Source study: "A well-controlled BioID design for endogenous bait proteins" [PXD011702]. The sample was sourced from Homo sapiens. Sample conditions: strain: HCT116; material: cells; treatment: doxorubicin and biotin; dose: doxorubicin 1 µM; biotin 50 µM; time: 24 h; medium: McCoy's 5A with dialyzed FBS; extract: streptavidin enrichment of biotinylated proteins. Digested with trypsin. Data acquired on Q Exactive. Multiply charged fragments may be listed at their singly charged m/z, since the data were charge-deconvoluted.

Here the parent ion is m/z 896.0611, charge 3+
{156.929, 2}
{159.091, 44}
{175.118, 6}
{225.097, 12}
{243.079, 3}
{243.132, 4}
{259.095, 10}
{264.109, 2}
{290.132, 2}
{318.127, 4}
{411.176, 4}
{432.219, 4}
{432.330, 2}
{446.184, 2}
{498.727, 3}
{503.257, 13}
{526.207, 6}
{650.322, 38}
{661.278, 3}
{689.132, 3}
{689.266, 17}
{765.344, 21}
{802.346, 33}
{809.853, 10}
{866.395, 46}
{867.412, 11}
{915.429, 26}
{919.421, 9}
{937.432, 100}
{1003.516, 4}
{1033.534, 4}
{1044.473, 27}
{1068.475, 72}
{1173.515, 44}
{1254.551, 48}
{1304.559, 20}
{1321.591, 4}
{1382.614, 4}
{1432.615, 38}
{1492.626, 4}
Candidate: SHWDYLLEEMQWMATDFAQER
Probability: 99%
Other possibilities: none
Modifications: none | Elemental formula: C120H168N30O37S2 | Backbone bonds with an ion: 18 of 20 | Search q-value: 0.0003 | From protein: E1A-binding protein p400 (EP400, Q96L91) | Organism: Homo sapiens | Order taken from the database: S1-H2, Q19-E20
Matched peaks:
- immonium W, 159.09
- y1, 175.12
- b2, 225.10
- internal LE, 243.13
- internal WM-CO, 290.13
- internal WM, 318.13
- b3, 411.18
- y3, 432.22
- internal MQW, 446.18
- y4, 503.26
- b4, 526.21
- y5, 650.32
- b5, 689.27
- y6, 765.34
- b6, 802.35
- b12²⁺, 809.85
- y7, 866.40
- b7, 915.43
- y8-H2O, 919.42
- y8, 937.43
- b8, 1044.47
- y9, 1068.48
- b9, 1173.52
- y10, 1254.55
- b10, 1304.56
- y11, 1382.61
- b11, 1432.62